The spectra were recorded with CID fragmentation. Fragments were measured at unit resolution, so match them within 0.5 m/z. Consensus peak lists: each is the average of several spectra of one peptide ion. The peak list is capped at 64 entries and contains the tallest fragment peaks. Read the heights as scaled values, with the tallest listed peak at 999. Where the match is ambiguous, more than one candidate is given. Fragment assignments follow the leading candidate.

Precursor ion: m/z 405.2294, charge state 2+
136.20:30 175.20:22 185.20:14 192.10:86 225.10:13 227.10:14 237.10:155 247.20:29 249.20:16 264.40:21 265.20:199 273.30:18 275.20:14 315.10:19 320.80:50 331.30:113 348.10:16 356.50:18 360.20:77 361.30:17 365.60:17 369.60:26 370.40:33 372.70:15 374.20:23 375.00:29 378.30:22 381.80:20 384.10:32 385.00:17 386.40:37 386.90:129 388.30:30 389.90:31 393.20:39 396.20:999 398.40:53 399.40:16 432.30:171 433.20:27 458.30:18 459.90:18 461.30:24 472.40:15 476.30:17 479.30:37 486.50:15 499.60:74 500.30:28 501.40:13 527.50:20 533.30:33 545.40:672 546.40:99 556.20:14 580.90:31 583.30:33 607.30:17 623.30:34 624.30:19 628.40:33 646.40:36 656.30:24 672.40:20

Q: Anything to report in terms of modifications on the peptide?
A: Negative.

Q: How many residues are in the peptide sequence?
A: Number of residues: 7.

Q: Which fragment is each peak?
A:
- 175.20: y1 +R
- 331.30: y3 +GV
- 432.30: y4 +T
- 545.40: y5 +L
- 646.40: y6 +T
- 265.20: b2 +YT
- 378.30: b3 +L
- 479.30: b4 +T
- 628.40: y6-H2O
- 247.20: b2-H2O
- 360.20: b3-H2O
- 461.30: b4-H2O
- 237.10: a2
- 396.20: parent-H2O(2+)
- 361.30: b3-H2O 13C
- 433.20: y4 13C
- 546.40: y5 13C

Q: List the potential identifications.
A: YTLTGVR (prob. 0.98)

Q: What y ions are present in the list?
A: y1, y3, y4, y5 and y6.

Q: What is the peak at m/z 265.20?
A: m/z 265.20 is due to b2, that is, the first 2 residues (YT), charge 1+.

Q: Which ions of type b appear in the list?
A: b2, b3 and b4.